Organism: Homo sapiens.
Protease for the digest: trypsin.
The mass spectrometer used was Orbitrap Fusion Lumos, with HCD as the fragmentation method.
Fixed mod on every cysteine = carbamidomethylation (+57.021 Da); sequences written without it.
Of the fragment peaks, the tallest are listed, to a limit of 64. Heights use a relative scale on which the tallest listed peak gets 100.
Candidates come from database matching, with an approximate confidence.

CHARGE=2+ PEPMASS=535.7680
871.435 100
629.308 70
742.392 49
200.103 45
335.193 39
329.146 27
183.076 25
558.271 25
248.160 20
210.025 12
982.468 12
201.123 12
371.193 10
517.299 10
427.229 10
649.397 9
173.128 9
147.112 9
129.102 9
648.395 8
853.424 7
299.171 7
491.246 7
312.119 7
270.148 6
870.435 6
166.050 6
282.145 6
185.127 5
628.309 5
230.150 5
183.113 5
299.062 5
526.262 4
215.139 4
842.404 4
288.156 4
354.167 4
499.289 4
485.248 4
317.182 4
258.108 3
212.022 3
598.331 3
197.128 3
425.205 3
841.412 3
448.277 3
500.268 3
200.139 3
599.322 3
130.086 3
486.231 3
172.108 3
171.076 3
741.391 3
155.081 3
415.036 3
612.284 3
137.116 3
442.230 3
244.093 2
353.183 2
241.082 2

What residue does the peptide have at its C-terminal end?
Residue: arginine (R).

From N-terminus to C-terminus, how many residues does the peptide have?
9 residues.

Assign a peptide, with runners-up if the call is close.
AQEIAMQNR(+10) - 99%

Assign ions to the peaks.
a2 at 172.108, b2-NH3 at 183.076, y1 at 185.127, b2 at 200.103, internal QE at 258.108, y2-NH3 at 282.145, y2 at 299.171, b3-NH3 at 312.119, b3 at 329.146, internal QEI-H2O at 353.183, internal QEI at 371.193, b4-NH3 at 425.205, y3 at 427.229, b4 at 442.230, y8-H2O^2+ at 491.246, y4 at 558.271, y5-NH3 at 612.284, y5 at 629.308, y6 at 742.392, y7-H2O at 853.424, y7 at 871.435, y8-NH3 at 982.468

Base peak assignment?
For m/z 871.435, the assignment is y7: the last 7 residues (EIAMQNR), charge 1+.

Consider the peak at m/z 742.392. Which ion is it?
You are looking at y6 at m/z 742.392, which corresponds to the last 6 residues (IAMQNR), charge 1+.